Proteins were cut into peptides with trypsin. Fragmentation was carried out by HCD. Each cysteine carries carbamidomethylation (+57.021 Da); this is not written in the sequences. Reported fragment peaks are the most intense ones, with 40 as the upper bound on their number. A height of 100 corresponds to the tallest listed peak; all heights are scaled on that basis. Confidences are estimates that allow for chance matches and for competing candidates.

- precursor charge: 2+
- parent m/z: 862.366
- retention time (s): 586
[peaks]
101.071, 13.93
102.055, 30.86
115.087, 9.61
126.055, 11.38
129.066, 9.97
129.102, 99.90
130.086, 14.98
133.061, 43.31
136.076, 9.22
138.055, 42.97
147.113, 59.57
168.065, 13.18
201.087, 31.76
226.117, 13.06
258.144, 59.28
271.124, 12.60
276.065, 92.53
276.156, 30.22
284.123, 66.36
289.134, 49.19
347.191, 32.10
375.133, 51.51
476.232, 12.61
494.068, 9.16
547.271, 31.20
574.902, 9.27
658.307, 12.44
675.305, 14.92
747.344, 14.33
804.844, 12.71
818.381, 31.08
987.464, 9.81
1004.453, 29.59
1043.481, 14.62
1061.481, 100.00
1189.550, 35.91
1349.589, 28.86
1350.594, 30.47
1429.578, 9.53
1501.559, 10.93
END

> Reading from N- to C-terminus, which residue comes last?
That is lysine (K).

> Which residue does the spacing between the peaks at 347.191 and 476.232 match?
The peaks are 129.041 apart, matching glutamate (E) with residue mass 129.043.

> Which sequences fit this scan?
DCVCKGGEAAEAEAEK
Est. probability: 99%

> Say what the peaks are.
102.055	Imm-E
129.102	y1-H2O
130.086	y1-NH3
147.113	y1
201.087	internal EA
258.144	y2-H2O
276.065	b2
276.156	y2
289.134	internal CK
347.191	y3
375.133	b3
476.232	y4
547.271	y5
658.307	y6-H2O
675.305	y13²⁺
747.344	y7
804.844	y15²⁺
818.381	y8
1004.453	y10
1043.481	y11-H2O
1061.481	y11
1189.550	y12
1349.589	y13
1350.594	y13 isotope

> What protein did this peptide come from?
Metallothionein-3 (MT3, P25713), residues 48 to 63.

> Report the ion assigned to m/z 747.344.
That's y7 at m/z 747.344, in other words the last 7 residues (AEAEAEK), charge 1+.